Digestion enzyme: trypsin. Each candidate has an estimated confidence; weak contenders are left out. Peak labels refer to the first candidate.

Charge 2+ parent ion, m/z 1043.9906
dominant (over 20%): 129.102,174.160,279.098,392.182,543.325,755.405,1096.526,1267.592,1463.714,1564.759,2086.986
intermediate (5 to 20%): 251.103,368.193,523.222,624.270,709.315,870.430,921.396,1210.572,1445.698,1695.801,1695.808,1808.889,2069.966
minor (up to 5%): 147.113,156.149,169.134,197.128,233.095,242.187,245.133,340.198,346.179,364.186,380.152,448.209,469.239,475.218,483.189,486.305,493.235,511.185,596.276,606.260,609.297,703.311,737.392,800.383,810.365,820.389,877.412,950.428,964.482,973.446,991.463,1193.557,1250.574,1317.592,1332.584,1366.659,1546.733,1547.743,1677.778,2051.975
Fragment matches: y1 +K = 147.113, y4 +PNK = 486.305, y5 +G = 543.325, y7 +PD = 755.405, y8 +D = 870.430, y10 +PE = 1096.526, y11 +N = 1210.572, y12 +G = 1267.592, y13 +V = 1366.659, y14 +P = 1463.714, y15 +T = 1564.759, y16 +M = 1695.801, y17 +I = 1808.889, b2 +DY = 279.098, b3 +I = 392.182, b4 +M = 523.222, b5 +T = 624.270, b7 +PV = 820.389, b8 +G = 877.412, b9 +N = 991.463, b12 +PED = 1332.584, y1-18 = 129.102, y7-18 = 737.392, y12-17 = 1250.574, y14-18 = 1445.698, y15-17 = 1547.743, y16-18 = 1677.778, b5-18 = 606.260, b6-18 = 703.311, b9-18 = 973.446, a2 = 251.103, a3 = 364.186, a5 = 596.276, prec = 2086.986, int(PV-28) = 169.134, int(PV) = 197.128, int(MT) = 233.095, int(IM) = 245.133, int(PNK) = 340.198, int(IMT) = 346.179, int(PVGN) = 368.193, int(PDGPNK) = 609.297
Candidate sequences:
1) DYIMTPVGNPEDPDGPNKK - high, 99%
PTMs: none
Formula: C90H139N23O32S
Monoisotopic mass: 2085.9677 Da
Explained intensity: 85%
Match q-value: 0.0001
Order not shown by the fragments: D1-Y2, P10-E11, P13-D14, P16-K18